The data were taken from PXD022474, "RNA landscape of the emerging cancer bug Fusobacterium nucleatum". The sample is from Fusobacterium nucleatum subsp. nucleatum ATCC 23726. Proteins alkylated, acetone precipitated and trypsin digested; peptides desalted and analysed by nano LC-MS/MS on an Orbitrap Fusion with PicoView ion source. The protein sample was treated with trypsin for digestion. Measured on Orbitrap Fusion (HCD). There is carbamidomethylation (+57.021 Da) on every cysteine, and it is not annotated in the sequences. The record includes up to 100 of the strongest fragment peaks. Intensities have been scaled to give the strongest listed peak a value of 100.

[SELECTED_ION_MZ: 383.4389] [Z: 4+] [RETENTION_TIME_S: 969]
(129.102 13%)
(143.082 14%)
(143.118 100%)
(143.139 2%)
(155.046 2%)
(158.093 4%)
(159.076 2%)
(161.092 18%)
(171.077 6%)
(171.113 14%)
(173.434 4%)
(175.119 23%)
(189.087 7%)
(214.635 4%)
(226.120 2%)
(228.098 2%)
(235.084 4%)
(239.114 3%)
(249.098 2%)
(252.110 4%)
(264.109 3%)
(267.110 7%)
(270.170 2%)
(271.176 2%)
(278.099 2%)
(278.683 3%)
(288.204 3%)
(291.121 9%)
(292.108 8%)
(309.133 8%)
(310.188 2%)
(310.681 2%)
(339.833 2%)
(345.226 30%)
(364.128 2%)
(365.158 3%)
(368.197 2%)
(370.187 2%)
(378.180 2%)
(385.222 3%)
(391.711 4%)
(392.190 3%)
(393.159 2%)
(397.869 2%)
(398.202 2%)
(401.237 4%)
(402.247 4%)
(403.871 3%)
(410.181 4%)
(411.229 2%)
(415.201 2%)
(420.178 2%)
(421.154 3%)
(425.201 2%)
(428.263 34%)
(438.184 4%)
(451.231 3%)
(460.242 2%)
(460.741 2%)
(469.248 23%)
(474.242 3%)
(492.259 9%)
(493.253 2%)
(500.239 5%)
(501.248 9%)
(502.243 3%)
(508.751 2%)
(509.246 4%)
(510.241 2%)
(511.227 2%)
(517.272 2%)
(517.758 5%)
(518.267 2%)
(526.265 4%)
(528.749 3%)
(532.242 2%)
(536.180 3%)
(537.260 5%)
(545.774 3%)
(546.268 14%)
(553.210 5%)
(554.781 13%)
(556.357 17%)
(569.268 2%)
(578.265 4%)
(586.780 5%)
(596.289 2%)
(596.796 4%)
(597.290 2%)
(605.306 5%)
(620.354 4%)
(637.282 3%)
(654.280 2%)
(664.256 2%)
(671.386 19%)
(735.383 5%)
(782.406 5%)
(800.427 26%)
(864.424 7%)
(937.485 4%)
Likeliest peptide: GLSTGNHEDKM[Oxidation]GIR
Assignment confidence: 99%
Alternative assignments: nothing close
Modifications: oxidation on M11
Chemical formula: C61H103N21O23S
Theoretical neutral mass: 1529.7256 Da
Error: +0.6 ppm
Share of listed intensity explained: 58%
Observed mass: 1529.726 Da
Residues whose order the peaks leave open: G1-L2, G5-N6
Assignments: 143.118 = a2 | 428.263 = y4-CH4SO | 345.226 = y3 | 800.427 = y7-CH4SO | 469.248 = y8-CH4SO++ | 175.119 = y1 | 671.386 = y6-CH4SO | 556.357 = y5-CH4SO | 171.113 = b2 | 554.781 = y10-CH4SO++ | 492.259 = y4 | 501.248 = y8++ | 309.133 = internal-GNH | 864.424 = y7 | 735.383 = y6 | 586.780 = y10++ | 158.093 = y1-NH3 | 937.485 = y8-CH4SO | 410.181 = internal-TGNH | 578.265 = y10-NH3++ | 620.354 = y5 | 288.204 = y2 | 278.683 = y5-CH4SO++ | 398.202 = b5-H2O | 425.201 = y11+++ | 271.176 = y2-NH3 | 368.197 = y6++ | 310.681 = y5++